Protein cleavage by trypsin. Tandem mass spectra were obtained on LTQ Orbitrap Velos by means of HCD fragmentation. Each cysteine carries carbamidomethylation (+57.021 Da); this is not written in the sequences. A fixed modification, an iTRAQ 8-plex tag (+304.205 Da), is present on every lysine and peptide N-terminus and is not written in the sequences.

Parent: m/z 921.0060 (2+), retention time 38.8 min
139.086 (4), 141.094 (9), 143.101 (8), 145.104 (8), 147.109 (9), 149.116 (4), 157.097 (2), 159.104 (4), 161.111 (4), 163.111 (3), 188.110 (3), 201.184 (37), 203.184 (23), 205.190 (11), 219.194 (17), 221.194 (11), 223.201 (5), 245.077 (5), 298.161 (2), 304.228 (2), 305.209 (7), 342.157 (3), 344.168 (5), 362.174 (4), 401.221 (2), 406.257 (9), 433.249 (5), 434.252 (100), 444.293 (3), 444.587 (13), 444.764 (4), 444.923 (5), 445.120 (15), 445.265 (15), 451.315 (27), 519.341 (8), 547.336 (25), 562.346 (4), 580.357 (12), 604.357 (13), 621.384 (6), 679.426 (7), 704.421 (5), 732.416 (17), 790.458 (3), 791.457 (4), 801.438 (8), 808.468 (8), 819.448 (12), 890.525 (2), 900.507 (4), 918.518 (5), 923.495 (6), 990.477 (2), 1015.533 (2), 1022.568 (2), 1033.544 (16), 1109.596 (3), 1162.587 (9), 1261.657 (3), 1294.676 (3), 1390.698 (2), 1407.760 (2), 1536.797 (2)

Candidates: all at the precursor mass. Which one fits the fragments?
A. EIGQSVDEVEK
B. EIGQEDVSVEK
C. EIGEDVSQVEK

Option A.

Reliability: 99%
Peak annotations:
int(DE) 245.077
intact tag 305.209
a1 406.257
b1 434.252
y1 451.315
a2 519.341
b2 547.336
y2-H2O 562.346
y2 580.357
b3 604.357
y3 679.426
a4 704.421
b4 732.416
y4-H2O 790.458
a5 791.457
b5-H2O 801.438
y4 808.468
b5 819.448
a6 890.525
b6-H2O 900.507
b6 918.518
y5 923.495
b7-H2O 1015.533
y6 1022.568
b7 1033.544
y7 1109.596
b8 1162.587
b9 1261.657
y9 1294.676
b10 1390.698
y10 1407.760